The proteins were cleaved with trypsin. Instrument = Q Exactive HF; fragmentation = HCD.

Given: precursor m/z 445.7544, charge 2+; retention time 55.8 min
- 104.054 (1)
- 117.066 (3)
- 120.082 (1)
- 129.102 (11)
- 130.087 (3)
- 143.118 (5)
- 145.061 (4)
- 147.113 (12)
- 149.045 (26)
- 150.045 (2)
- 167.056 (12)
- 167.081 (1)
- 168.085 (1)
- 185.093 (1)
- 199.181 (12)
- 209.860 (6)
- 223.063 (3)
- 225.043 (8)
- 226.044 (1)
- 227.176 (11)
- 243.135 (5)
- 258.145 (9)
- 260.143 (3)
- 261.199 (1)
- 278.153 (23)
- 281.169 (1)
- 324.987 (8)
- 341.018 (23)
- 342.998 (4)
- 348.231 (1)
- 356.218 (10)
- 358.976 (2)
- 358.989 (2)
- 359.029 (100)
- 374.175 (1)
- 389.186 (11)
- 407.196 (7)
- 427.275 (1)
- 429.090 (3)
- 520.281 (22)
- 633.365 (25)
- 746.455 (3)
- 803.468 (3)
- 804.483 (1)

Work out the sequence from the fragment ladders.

Precursor m/z = 445.7544, charge = 2+, neutral mass = 889.494 Da.

Start at 19.018 (water plus a proton) and follow the y series from the C-terminus:
y1 147.113: +128.095 = K
y2 278.153: +131.040 = M
y3 407.196: +129.043 = E
y4 520.281: +113.085 = L/I
y5 633.365: +113.084 = L/I
y6 746.455: +113.090 = L/I
y7 803.468: +57.013 = G
Last y ion to MH+: 87.03 = S

For the b series, read from the N-terminus and start from a proton (1.007):
b2 145.061: +144.054 = a gap that may be G + S (this step gives no order)
b3 258.145: +113.084 = L/I

Match = SGIILEMK, mass (calc.) = 889.494 Da. The steps do not tell L from I, so the letters chosen there are not shown by the ladders.

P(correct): 0.99
Fragment annotation:
imm M 104.05
a2 117.07
y1-18 129.10
y1-17 130.09
b2 145.06
y1 147.11
b3 258.15
y2-18 260.14
y2 278.15
internal ILE 356.22
internal LEM 374.18
y3-18 389.19
y3 407.20
y4 520.28
y5 633.37
y6 746.46
y7 803.47